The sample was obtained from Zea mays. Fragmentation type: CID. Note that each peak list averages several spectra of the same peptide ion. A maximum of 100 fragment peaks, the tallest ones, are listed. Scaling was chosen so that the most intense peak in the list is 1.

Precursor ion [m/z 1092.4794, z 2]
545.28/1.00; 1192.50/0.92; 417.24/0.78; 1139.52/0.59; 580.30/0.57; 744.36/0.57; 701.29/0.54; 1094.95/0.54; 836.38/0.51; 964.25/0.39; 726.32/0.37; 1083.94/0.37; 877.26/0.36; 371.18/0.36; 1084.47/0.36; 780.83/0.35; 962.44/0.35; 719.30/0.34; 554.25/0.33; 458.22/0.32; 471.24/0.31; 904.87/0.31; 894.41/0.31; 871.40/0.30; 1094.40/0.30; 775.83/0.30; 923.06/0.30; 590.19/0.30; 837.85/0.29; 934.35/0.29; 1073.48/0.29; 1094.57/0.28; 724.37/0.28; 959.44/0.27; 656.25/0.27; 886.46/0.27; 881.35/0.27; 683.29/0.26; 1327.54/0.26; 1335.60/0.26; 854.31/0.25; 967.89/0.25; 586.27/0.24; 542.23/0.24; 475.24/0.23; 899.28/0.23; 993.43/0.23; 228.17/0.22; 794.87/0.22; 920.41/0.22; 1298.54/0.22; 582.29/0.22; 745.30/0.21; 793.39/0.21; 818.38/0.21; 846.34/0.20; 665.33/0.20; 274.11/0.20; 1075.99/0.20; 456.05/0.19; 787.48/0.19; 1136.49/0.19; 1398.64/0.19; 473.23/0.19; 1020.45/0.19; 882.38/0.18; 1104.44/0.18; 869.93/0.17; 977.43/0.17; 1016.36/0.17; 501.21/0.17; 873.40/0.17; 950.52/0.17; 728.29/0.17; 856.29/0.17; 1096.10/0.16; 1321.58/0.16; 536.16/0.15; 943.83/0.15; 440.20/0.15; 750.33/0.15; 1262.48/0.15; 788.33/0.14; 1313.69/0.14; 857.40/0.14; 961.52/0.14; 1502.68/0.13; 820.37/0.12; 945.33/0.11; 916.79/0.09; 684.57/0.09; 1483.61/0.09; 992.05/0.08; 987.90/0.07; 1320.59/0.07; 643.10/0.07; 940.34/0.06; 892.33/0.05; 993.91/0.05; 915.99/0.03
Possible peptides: {"DQTIQDYQGDYNYYLER": 0.99}
Elemental formula: C96H134N24O35
Calculated mass: 2182.9443 Da
Share of listed intensity explained: 25%
Residues whose order the peaks leave open: D1-T3, G9-D10, N12-Y13, L15-R17
Labelled peaks: y3 at 417.24, b4-H2O at 440.20, b4 at 458.22, int(QTIQ) at 471.24, int(NYYL) at 554.25, y4 at 580.30, b5 at 586.27, b6-H2O at 683.29, b6 at 701.29, y5-NH3 at 726.32, b7-H2O at 846.34, y6 at 857.40, y14++ at 920.41, y7 at 1020.45, precursor-NH3++ at 1083.94, y9 at 1192.50, y10 at 1320.59, b11 at 1327.54, y11 at 1483.61